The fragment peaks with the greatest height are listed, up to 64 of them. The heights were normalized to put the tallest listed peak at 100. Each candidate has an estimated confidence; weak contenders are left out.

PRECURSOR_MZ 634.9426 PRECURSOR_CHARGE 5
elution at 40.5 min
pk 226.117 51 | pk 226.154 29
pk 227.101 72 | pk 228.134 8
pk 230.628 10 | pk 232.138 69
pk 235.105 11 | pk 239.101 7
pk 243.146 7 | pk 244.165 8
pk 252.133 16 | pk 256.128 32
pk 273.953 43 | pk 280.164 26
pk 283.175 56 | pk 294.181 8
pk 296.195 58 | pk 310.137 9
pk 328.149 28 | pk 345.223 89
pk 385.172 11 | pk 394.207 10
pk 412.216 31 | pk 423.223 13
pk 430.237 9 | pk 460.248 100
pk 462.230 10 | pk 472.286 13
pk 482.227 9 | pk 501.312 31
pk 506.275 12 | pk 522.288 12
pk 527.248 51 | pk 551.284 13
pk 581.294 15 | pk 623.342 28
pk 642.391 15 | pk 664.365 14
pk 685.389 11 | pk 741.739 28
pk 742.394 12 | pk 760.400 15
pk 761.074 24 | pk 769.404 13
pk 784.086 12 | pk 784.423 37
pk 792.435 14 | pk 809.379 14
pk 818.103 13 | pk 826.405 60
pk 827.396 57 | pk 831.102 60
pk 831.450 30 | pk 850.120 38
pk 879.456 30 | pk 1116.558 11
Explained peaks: -
Sequence: not identified

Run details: The analysed material came from Homo sapiens. Recorded for this sample: strain: WiT49; material: cell lysate immunoprecipitate; genotype: CTCF overexpression; treatment: anti-CTCF immunoprecipitation; lysate pretreatment: none. Protease for the digest: trypsin. Instrument and fragmentation method: Q Exactive HF, HCD.